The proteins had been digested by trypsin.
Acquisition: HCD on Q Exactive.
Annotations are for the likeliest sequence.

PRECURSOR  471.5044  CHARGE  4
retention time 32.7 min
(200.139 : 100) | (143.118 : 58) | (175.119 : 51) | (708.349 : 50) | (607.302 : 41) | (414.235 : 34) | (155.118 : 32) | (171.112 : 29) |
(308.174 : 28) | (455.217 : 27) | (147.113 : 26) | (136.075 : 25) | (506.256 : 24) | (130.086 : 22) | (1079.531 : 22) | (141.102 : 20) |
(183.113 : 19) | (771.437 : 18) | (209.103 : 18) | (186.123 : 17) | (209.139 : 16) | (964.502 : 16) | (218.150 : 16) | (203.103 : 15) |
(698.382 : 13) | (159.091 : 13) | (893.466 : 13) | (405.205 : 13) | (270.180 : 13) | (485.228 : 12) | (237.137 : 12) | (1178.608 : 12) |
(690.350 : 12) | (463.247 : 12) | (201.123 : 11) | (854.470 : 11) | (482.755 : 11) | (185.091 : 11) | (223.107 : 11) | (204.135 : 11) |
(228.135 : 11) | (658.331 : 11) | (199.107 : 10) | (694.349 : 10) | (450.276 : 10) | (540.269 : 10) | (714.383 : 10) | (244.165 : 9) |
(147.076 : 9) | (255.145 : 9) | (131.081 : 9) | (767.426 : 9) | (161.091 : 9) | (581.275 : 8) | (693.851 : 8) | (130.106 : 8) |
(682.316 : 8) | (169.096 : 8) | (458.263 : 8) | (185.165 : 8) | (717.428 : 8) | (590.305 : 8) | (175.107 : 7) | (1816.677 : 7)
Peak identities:
175.119  y1 +R
405.205  y3 +TE
506.256  y4 +T
607.302  y5 +T
708.349  y6 +T
893.466  y8 +GK
964.502  y9 +A
482.755  y9 2+
1079.531  y10 +D
540.269  y10 2+
1178.608  y11 +V
658.331  y12 2+ +H
693.851  y13 2+ +A
228.135  b2 +NI
200.139  a2
270.180  internal GIV
308.174  internal VAH
694.349  y13 2+ 13C
Putative IDs: {"NIGIVAHVDAGKTTTTER": 0.99}
Modifications: none
Formula: C79H135N25O28
Precursor mass error: -1.2 ppm
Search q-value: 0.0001
Residues whose order the peaks leave open: N1-I2, G3-V5, G11-K12, T16-E17